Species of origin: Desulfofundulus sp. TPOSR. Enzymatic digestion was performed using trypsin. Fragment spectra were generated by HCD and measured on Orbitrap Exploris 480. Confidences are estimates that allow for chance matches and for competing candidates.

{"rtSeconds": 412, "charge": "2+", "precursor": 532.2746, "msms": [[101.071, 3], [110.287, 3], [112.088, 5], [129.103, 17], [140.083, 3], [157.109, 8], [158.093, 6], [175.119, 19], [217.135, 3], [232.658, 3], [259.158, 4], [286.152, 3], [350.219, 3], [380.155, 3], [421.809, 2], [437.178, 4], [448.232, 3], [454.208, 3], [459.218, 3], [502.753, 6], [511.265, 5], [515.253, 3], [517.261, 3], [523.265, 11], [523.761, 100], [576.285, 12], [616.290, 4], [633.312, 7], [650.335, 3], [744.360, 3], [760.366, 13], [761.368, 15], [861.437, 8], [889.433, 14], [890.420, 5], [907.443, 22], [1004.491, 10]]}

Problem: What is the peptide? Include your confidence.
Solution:
* RFGSQGQQR (0.99)

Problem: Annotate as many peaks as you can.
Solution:
m/z 175.119: y1
m/z 760.366: y7
m/z 907.443: y8
m/z 448.232: b4
m/z 576.285: b5
m/z 633.312: b6
m/z 761.368: b7
m/z 889.433: b8
m/z 157.109: y1-H2O
m/z 158.093: y1-NH3
m/z 286.152: y2-NH3
m/z 890.420: y8-NH3
m/z 616.290: b6-NH3
m/z 861.437: a8
m/z 523.265: precursor-H2O^2+
m/z 523.761: precursor-NH3^2+
m/z 101.071: imm. Q
m/z 112.088: imm. R-NH3

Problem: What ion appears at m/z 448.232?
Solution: Peak at m/z 448.232, assigned b4: the first 4 residues (RFGS), charge 1+.

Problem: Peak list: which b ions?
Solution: b4, b5, b6, b7 and b8.